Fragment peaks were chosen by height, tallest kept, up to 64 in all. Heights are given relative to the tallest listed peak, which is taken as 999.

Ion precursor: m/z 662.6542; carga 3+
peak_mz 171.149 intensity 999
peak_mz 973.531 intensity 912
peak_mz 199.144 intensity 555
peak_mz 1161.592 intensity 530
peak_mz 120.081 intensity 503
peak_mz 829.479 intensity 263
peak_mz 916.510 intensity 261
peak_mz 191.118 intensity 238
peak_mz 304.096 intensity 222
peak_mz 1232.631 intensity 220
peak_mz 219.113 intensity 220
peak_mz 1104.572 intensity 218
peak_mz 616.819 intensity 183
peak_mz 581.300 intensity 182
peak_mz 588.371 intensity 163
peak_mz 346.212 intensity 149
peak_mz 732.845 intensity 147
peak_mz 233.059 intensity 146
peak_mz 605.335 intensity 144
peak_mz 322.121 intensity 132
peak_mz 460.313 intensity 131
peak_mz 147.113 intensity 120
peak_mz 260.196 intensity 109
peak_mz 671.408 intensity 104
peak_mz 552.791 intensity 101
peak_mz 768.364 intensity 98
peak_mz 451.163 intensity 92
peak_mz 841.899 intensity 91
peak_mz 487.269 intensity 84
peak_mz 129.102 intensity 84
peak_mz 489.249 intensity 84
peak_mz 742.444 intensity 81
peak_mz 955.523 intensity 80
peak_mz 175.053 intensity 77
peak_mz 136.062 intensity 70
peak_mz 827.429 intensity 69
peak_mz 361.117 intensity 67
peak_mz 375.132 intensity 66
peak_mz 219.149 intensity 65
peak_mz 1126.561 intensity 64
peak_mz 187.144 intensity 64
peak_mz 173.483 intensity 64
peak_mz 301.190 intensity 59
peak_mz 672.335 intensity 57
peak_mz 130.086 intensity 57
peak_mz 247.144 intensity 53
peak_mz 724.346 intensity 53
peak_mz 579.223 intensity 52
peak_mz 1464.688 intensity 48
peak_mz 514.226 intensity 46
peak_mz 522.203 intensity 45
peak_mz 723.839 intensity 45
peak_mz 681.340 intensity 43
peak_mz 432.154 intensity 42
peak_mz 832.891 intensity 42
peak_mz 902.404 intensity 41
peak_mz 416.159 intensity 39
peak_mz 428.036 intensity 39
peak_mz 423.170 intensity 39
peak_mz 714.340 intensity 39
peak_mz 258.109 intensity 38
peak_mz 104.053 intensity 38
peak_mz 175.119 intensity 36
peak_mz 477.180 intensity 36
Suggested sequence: VVFAC[Carbamidomethyl]EAGMGSSAMGASILK
Match probability: 90%
Explained intensity: 34%
Bonds covered: 7 of 19
Neutral mass: 1984.941 Da
Order taken from the database: A4-M14, G15-A16
Fragment assignments:
104.05	imm(M)
120.08	imm(F)
129.10	y1-H2O
130.09	y1-NH3
147.11	y1
171.15	a2
187.14	y3 2+
199.14	b2
258.11	internal EAG
260.20	y2
346.21	b3
361.12	internal AC[Carbamidomethyl]E
432.15	internal AC[Carbamidomethyl]EA
460.31	y4
588.37	y6

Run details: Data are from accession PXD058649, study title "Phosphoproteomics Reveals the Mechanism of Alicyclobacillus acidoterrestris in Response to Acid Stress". The sample under study is from Alicyclobacillus acidoterrestris. Recorded for this sample: material: cells; medium: AAM medium. The peptides come from proteins digested with trypsin. Fragment spectra were generated by HCD and measured on Q Exactive HF.